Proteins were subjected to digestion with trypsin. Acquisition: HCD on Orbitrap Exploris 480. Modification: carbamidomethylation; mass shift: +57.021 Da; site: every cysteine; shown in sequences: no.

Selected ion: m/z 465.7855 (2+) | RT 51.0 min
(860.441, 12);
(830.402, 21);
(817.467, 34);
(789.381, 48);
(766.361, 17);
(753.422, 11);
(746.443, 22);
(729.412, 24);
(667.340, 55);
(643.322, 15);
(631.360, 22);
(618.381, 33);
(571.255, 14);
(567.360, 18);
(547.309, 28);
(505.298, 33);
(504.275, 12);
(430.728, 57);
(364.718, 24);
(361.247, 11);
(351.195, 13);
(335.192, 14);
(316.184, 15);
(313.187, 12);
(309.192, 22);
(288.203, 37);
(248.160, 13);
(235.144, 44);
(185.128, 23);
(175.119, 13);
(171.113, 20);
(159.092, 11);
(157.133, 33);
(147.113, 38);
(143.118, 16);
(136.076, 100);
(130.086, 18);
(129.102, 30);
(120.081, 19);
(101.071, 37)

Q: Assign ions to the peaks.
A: Imm-Q at 101.071, y(1)-H2O+ at 129.102, y(1)-NH3+ at 130.086, y(1)+ at 147.113, a(2)+ at 157.133, b(2)+ at 185.128, b(3)+ at 313.187, y(3)+ at 335.192, y(7)-H2O++ at 364.718, y(5)+ at 505.298, y(6)+ at 618.381, y(7)-NH3+ at 729.412, y(7)+ at 746.443

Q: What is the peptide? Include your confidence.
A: LAQLGLTSK, 98%

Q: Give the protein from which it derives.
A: Chain length determinant protein (DW712_18430, A0A414L3U9, Bacteroides intestinalis), residues 708 to 716 (shared; other genes: 2).

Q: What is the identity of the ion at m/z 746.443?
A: m/z 746.443 is identified as y(7)+, representing the last 7 residues (QLGLTSK), charge 1+.